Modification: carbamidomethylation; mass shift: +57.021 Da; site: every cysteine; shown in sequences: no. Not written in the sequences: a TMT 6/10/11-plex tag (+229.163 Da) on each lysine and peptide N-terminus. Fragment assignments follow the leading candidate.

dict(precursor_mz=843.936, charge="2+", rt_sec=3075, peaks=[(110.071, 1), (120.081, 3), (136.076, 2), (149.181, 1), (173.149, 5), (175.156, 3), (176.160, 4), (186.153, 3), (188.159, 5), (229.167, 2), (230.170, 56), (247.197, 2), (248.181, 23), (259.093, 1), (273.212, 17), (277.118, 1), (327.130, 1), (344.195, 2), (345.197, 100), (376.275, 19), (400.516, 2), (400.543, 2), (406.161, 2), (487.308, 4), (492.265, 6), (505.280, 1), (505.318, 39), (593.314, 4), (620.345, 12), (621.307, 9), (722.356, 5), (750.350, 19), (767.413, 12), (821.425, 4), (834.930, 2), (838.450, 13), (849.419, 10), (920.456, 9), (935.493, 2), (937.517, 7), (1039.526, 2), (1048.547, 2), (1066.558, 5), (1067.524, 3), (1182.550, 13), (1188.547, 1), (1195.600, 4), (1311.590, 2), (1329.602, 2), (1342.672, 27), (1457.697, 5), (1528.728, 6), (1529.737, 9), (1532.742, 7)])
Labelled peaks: y1 376.275 | y2 505.318 | y3 620.345 | y4 767.413 | y5 838.450 | y6 937.517 | y7 1066.558 | y8 1195.600 | y9 1342.672 | b1 345.197 | b2 492.265 | b3 621.307 | b4 750.350 | b5 849.419 | b6 920.456 | b7 1067.524 | b8 1182.550 | b9 1311.590 | y2-H2O 487.308 | y5-NH3 821.425 | y7-H2O 1048.547 | a3 593.314 | a4 722.356 | a7 1039.526 | parent-H2O^2+ 834.930 | int EE 259.093 | int FE 277.118 | int FEE 406.161 | F immonium 120.081 | cleaved tag 230.170
Putative peptide: N(+0.98)FEEVAFDEK, very high
Mods: deamidation on N1
Elemental formula: C71[13C]8H117N13[15N]2O25
Monoisotopic mass: 1685.8554 Da
Bonds covered: 9 of 9
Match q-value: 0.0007
Protein: Protein disulfide-isomerase (P4hb, P04785)
Neutral mass: 1685.857 Da

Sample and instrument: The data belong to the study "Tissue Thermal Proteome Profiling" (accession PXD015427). Sample from Rattus norvegicus. Digestion protease: trypsin. The measurements used Q Exactive as the mass spectrometer and HCD for fragmentation.